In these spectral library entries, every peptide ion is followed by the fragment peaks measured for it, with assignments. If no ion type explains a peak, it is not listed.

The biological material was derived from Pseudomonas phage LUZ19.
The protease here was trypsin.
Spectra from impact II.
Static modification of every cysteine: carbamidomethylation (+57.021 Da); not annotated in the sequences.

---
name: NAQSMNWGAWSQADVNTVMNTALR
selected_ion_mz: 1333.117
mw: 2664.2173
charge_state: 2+
masses: [175.116, 288.200, 297.116, 301.128, 314.144, 359.237, 383.165, 384.153, 401.173, 460.285, 461.182, 514.211, 532.218, 574.327, 629.246, 646.256, 705.370, 814.322, 815.311, 832.343, 872.336, 889.358, 905.484, 943.378, 960.398, 1019.527, 1118.601, 1129.451, 1146.482, 1233.619, 1304.667, 1414.688, 1432.724, 1502.725, 1519.755, 1705.831, 1776.877, 1833.895, 2019.980, 2134.022]
heights: [18, 23, 7, 8, 58, 32, 22, 14, 57, 37, 10, 27, 22, 52, 19, 35, 100, 8, 42, 52, 15, 16, 39, 52, 37, 65, 30, 15, 10, 42, 35, 9, 31, 6, 63, 31, 16, 43, 20, 10]
ann: ["y1", "y2", "b3-NH3", "int NW", "b3", "y3", "b4-H2O", "b4-NH3", "b4", "y4", "int QSMN", "b5-H2O", "b5", "y5", "b6-NH3", "b6", "y6", "b7-H2O", "b7-NH3", "b7", "b8-NH3", "b8", "y8", "b9-NH3", "b9", "y9", "y10", "b10-NH3", "b10", "y11", "y12", "y13-H2O", "y13", "y14-NH3", "y14", "y15", "y16", "y17", "y18", "y19"]
Certainty: confident